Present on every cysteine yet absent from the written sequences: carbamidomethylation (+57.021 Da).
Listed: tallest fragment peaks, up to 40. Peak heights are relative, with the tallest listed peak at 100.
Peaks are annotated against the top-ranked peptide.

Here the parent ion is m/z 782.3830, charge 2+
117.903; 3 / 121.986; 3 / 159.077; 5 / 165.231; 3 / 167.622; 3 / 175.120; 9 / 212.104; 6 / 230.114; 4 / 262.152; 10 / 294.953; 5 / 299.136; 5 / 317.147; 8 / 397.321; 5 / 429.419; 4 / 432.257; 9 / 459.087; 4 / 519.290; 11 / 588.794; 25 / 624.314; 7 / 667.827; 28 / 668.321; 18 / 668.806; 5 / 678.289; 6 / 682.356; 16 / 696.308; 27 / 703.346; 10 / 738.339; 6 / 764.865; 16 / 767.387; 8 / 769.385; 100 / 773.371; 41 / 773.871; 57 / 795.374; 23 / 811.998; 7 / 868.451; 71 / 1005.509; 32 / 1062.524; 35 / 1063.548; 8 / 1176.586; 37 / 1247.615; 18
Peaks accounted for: 175.120 (y1 +R) | 262.152 (y2 +S) | 432.257 (y4 +AV) | 519.290 (y5 +S) | 682.356 (y6 +Y) | 769.385 (y7 +S) | 868.451 (y8 +V) | 1005.509 (y9 +H) | 1062.524 (y10 +G) | 1176.586 (y11 +N) | 588.794 (y11(2+)) | 1247.615 (y12 +A) | 624.314 (y12(2+)) | 667.827 (y13(2+) +S) | 703.346 (y14(2+) +A) | 159.077 (b2 +AS) | 230.114 (b3 +A) | 317.147 (b4 +S) | 696.308 (b8) | 795.374 (b9 +V) | 212.104 (b3-18) | 299.136 (b4-18) | 678.289 (b8-18) | 773.371 (precursor-18(2+)) | 773.871 (precursor-17(2+))
Possible sequences:
1) ASASANGHVSYSAVSR (prob. 99%)
Theoretical neutral mass: 1562.7437 Da
Mass error: +4.9 ppm
Measured neutral mass: 1562.751 Da

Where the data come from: organism=Homo sapiens. The technique used to fragment the peptides was HCD.